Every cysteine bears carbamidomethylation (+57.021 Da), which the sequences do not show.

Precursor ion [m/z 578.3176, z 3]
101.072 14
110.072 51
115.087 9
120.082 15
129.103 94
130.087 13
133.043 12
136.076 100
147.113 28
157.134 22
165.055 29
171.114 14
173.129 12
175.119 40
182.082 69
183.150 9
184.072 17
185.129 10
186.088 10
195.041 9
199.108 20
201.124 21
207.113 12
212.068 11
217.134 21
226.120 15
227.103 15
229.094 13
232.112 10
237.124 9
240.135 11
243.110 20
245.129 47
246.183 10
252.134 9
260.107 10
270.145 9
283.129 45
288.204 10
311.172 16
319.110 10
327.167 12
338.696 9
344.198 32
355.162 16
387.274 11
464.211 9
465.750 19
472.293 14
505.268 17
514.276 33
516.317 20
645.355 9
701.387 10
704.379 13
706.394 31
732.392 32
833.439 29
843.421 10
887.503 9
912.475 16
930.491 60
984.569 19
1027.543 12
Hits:
* YAKPFVPPTSEEVLR | high, 90%
Mods: none; Calculated monoisotopic mass: 1731.9196 Da; Explained intensity: 38%; Cleavages seen: 9 of 14; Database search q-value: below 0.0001; Source protein: Small ribosomal subunit protein mS35 (rsm24, Q1K5Z0)
Ion assignments: immonium F (120.082), immonium Y (136.076), y(1) (175.119), a(2) (207.113), y(2) (288.204), internal PFV (344.198), y(3) (387.274), y(8)²⁺ (465.750), internal KPFV (472.293), y(9)-H2O²⁺ (505.268), y(9)²⁺ (514.276), y(4) (516.317), y(5) (645.355), b(6) (706.394), y(6) (732.392), y(7) (833.439), y(8)-H2O (912.475), y(8) (930.491), y(9) (1027.543)

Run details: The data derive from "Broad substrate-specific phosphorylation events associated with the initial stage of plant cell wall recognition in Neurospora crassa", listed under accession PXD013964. Organism: Neurospora crassa. Cleaved with trypsin. MS used: Q Exactive.